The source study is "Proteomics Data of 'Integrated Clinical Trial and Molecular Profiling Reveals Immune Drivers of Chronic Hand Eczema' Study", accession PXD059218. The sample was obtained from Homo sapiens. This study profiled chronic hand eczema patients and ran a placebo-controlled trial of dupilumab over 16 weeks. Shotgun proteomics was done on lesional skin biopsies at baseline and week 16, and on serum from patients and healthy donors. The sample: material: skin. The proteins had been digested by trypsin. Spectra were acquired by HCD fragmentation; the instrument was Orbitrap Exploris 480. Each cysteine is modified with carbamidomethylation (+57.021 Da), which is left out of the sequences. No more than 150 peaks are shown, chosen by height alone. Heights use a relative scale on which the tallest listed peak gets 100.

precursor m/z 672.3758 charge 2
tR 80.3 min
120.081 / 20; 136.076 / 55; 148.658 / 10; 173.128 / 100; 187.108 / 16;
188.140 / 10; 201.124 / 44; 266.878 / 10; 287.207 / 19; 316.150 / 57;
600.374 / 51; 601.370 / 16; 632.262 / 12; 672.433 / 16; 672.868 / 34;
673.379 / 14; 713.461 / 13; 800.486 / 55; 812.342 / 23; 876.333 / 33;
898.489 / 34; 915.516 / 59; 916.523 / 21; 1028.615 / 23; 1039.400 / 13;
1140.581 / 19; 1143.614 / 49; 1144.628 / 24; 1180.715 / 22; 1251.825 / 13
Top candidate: SLDLDGIIAEVKA (prob. 0.85)
Modifications: none | Molecular formula: C59H102N14O21 | Precursor error: +2.0 ppm | Share of listed intensity explained: 47% | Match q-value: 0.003 | Source protein: Keratin, type II cytoskeletal 7 (KRT7, P08729) | Organism: Homo sapiens | Observed mass: 1342.737 Da
Peak assignments: 173.128 = a2 | 201.124 = b2 | 316.150 = b3 | 800.486 = y8 | 898.489 = b9 | 915.516 = y9 | 916.523 = y9 M+1 | 1143.614 = y11